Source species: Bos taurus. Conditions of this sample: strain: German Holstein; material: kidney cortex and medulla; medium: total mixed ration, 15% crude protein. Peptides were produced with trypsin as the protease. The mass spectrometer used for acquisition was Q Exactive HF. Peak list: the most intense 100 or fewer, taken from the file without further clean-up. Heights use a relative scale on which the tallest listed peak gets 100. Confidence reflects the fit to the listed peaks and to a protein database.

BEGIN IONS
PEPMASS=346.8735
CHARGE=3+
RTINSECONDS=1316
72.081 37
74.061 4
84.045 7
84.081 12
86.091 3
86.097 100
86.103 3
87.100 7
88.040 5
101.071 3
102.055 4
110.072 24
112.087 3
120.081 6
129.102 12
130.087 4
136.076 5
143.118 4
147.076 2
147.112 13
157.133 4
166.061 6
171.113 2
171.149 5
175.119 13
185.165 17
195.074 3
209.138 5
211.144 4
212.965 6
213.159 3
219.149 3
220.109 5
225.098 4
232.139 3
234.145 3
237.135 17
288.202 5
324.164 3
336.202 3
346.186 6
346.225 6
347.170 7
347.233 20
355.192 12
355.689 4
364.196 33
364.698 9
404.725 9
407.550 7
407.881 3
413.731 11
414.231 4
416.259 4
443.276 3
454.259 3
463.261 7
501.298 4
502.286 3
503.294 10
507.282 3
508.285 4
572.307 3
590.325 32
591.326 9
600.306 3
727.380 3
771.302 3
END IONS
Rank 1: LVVHSSGAIR (prob. 99%)
Precursor mass error: +0.5 ppm
Matched intensity: 65%
Bonds covered: 8 of 9
Taxon: Bos taurus
Observed mass: 1037.599 Da
Stretches of unproven order: G7-A8
Ions assigned:
y1: 175.12
y2: 288.20
y4: 416.26
y5: 503.29
y6: 590.33
y7: 727.38
y7++: 364.20
y8++: 413.73
y9++: 463.26
b2: 213.16
y6-H2O: 572.31
y7-H2O++: 355.19
y8-H2O++: 404.73
y9-H2O++: 454.26
a2: 185.17
internal VH-CO: 209.14
internal HS: 225.10
internal VH: 237.14
internal VHS: 324.16
internal VVH: 336.20
immonium V: 72.08
immonium L/I: 86.10
immonium H: 110.07
immonium R-NH3: 112.09
immonium L/I iso1: 87.10
y7++ iso1: 364.70
y8++ iso1: 414.23
y6 iso1: 591.33